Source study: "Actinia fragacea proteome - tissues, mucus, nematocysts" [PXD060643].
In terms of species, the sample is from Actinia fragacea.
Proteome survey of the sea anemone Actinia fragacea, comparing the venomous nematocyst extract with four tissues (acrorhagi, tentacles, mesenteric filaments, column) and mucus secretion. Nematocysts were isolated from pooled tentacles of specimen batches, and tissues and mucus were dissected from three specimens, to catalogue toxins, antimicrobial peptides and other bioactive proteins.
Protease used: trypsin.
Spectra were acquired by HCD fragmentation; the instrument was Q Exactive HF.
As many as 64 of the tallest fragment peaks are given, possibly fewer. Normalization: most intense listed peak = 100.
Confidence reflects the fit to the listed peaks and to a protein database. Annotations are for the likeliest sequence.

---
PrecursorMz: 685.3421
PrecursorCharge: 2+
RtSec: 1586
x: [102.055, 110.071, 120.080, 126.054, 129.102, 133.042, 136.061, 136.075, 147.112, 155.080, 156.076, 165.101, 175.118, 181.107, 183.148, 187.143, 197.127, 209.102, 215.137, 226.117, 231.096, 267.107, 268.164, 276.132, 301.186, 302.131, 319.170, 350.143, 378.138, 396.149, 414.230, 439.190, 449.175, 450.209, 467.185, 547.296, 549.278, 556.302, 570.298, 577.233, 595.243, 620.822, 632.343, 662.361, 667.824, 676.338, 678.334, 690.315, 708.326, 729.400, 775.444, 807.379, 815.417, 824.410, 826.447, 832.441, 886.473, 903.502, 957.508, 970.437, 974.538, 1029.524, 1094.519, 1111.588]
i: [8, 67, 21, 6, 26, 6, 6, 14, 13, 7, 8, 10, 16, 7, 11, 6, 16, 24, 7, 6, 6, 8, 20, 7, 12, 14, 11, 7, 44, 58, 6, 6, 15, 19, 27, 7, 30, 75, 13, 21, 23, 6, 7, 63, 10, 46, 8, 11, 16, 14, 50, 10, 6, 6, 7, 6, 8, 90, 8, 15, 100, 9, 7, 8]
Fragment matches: 175.12 y1 | 319.17 y3 | 450.21 y4 | 549.28 y5 | 662.36 y6 | 775.44 y7 | 903.50 y8 | 974.54 y9 | 1111.59 y10 | 556.30 y10²⁺ | 620.82 y11²⁺ | 396.15 b3 | 467.19 b4 | 595.24 b5 | 708.33 b6 | 886.47 y8-NH3 | 957.51 y9-NH3 | 547.30 y10-H2O²⁺ | 378.14 b3-H2O | 449.18 b4-H2O | 577.23 b5-H2O | 690.32 b6-H2O | 102.06 a1 | 231.10 a2 | 439.19 a4 | 676.34 precursor-H2O²⁺ | 181.11 int. HA-CO | 209.10 int. HA | 267.11 int. EH | 110.07 H immonium
Rank 1: EEHAQIIVMGSR
Match probability: 0.90
Mods: none | Elemental formula: C57H96N18O19S | Precursor mass error: -9.0 ppm | Share of listed intensity explained: 72% | Bond coverage: 10 of 11 | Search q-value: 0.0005 | Source protein: Uncharacterized protein LOC116306811 (LOC116306811, A0A6P8J433) | Order not fixed by the main ion series: G10-S11